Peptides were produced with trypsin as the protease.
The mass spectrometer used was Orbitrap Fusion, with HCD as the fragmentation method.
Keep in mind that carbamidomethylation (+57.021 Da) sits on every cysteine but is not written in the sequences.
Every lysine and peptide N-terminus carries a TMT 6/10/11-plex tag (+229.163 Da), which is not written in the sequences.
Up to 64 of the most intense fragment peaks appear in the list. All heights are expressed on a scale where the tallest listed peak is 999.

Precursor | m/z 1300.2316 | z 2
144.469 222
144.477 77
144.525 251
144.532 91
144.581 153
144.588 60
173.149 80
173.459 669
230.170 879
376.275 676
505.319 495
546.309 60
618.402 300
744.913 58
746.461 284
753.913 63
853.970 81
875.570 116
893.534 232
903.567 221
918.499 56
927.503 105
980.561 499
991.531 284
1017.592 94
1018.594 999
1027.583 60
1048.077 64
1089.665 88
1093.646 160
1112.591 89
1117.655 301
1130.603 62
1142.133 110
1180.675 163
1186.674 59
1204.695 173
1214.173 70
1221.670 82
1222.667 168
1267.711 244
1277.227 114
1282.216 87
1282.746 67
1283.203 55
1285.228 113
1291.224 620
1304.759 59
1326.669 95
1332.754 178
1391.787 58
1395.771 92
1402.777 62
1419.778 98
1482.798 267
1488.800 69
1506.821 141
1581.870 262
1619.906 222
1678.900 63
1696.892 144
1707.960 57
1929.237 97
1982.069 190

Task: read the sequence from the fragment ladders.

The 2+ precursor ion, m/z 1300.2316, has neutral mass 2598.449 Da.

y series from the C-terminal end, starting value H2O + H+ (19.018):
y1 376.275: +357.257 = K(+229.16)
y2 505.319: +129.044 = E
y3 618.402: +113.083 = L/I
y4 746.461: +128.059 = Q
y5 893.534: +147.073 = F
y6 980.561: +87.027 = S
y7 1093.646: +113.085 = L/I
y8 1180.675: +87.029 = S
y9 1267.711: +87.036 = S
y10 1395.771: +128.060 = Q
y11 1482.798: +87.027 = S
y12 1581.870: +99.072 = V
y13 1696.892: +115.022 = D
Difference between MH+ and the last y ion: 902.56 = a gap (residues unknown)

With a proton (1.007) as the starting point, the b ladder from the N-terminus reads:
b? 546.309: +545.302 = a gap (could be C(+57.02) + R, after taking off the terminal +229.16, in either order)
b? 903.567: +357.258 = K(+229.16)
b? 1018.594: +115.027 = D
b? 1117.655: +99.061 = V
b? 1204.695: +87.040 = S
b? 1332.754: +128.059 = Q
b? 1419.778: +87.024 = S
b? 1506.821: +87.043 = S
b? 1619.906: +113.085 = L/I
b? 1982.069: +362.163 = a gap (residues unknown)
How far from the last b ion to MH+ minus water? 599.38 = a gap (residues unknown)

Combined: (545.302 Da)KDVSQSSLSFQLEK. These steps give only the mass of each gap. Each L may be isoleucine.

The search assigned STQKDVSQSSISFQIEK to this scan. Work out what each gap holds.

Gap 545.302 -> [+229.1629]-STQ (545.301)
Whole peptide: calculated 2598.447 Da, measured 2598.449.

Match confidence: 99%
Ions assigned: [(230.170, "cleaved tag"), (376.275, "y1"), (505.319, "y2"), (546.309, "b3"), (618.402, "y3"), (744.913, "b10-H2O++"), (746.461, "y4"), (753.913, "b10++"), (853.970, "b12++"), (875.570, "a4"), (893.534, "y5"), (903.567, "b4"), (918.499, "b13-H2O++"), (927.503, "b13++"), (980.561, "y6"), (991.531, "b14++"), (1018.594, "b5"), (1027.583, "y14++"), (1048.077, "b15++"), (1089.665, "a6"), (1093.646, "y7"), (1112.591, "b16++"), (1117.655, "b6"), (1142.133, "y16++"), (1180.675, "y8"), (1186.674, "b7-H2O"), (1204.695, "b7"), (1267.711, "y9"), (1291.224, "precursor-H2O++"), (1304.759, "a8"), (1332.754, "b8"), (1391.787, "a9"), (1395.771, "y10"), (1419.778, "b9"), (1482.798, "y11"), (1488.800, "b10-H2O"), (1506.821, "b10"), (1581.870, "y12"), (1619.906, "b11"), (1678.900, "y13-H2O"), (1696.892, "y13"), (1982.069, "b14")]